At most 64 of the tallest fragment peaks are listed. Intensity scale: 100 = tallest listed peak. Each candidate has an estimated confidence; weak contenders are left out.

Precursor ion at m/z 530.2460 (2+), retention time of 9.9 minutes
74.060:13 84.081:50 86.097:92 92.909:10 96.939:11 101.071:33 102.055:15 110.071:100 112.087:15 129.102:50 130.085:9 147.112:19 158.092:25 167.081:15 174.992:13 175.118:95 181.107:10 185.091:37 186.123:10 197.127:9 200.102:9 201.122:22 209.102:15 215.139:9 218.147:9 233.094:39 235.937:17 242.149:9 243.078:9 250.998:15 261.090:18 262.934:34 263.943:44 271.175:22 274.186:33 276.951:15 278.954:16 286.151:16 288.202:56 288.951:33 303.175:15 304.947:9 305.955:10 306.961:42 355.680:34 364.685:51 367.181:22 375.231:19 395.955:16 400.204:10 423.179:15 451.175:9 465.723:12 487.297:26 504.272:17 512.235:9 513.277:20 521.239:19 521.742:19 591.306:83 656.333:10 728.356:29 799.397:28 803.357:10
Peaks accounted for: 175.12 y1 | 288.20 y2 | 375.23 y3 | 504.27 y4 | 591.31 y5 | 728.36 y6 | 364.69 y6^2 | 799.40 y7 | 400.20 y7^2 | 465.72 y8^2 | 261.09 b2 | 158.09 y1-NH3 | 271.18 y2-NH3 | 355.68 y6-H2O^2 | 243.08 b2-H2O | 451.18 b4-H2O | 102.06 a1 | 233.09 a2 | 521.24 precursor-H2O^2 | 181.11 AH-CO internal | 201.12 SI internal | 209.10 AH internal | 86.10 imm(L/I) | 110.07 imm(H) | 112.09 imm(R-NH3) | 521.74 precursor-H2O^2 M+1
Call: EMAHSESIR
P(correct): 0.99
Also possible: nothing close
Monoisotopic mass: 1058.4815 Da; Explained intensity: 54%; Bond coverage: 8 of 8; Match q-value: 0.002; Protein: Vitamin B12-dependent ribonucleotide reductase (nrdZ, A0A0K2GB93); Protein positions: 479-487; Order not shown by the fragments: none

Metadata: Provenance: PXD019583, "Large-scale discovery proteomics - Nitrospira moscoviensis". Taxon: Nitrospira moscoviensis. Sample conditions: run type: fraction series; strain: M-1; genome: NZ_CP011801.1; material: cells; medium: NOB mineral salts medium with nitrite; setting: membrane bioreactor, steady state; extract: soluble protein fraction, high pH reversed-phase fractionated; fraction: high pH fraction 1. Digestion of the proteins employed trypsin. Source instrument: Q Exactive.